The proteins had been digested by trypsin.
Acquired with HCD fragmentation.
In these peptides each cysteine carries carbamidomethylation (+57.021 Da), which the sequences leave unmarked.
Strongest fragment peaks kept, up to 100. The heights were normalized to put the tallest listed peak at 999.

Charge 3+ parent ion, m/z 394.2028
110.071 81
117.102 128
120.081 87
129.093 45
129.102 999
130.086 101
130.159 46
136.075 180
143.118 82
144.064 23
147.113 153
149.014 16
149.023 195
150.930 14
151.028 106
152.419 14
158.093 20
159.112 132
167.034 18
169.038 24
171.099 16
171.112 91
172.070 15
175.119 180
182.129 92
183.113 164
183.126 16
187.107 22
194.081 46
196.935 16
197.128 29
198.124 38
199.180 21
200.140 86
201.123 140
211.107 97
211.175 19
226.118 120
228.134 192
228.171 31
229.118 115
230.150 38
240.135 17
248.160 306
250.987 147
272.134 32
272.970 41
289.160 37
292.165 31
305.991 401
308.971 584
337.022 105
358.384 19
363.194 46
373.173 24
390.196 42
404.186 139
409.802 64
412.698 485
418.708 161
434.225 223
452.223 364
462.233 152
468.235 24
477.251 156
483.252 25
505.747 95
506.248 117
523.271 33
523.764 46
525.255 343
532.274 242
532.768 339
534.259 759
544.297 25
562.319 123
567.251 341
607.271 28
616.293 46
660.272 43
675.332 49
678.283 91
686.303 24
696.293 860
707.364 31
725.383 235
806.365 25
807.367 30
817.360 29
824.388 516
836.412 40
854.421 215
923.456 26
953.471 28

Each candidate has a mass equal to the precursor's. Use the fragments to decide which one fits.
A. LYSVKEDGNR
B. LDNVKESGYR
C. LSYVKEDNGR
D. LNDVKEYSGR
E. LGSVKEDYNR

E

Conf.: secure
Fragment assignments: 175.119 (y1) | 289.160 (y2) | 452.223 (y3) | 567.251 (y4) | 696.293 (y5) | 824.388 (y6) | 412.698 (y6++) | 923.456 (y7) | 462.233 (y7++) | 505.747 (y8++) | 534.259 (y9++) | 171.112 (b2) | 158.093 (y1-NH3) | 272.134 (y2-NH3) | 678.283 (y5-H2O) | 807.367 (y6-NH3) | 404.186 (y6-NH3++) | 525.255 (y9-H2O++) | 240.135 (b3-H2O) | 143.118 (a2) | 230.150 (a3) | 373.173 (KED internal) | 136.075 (immonium Y) | 506.248 (y8++ isotope)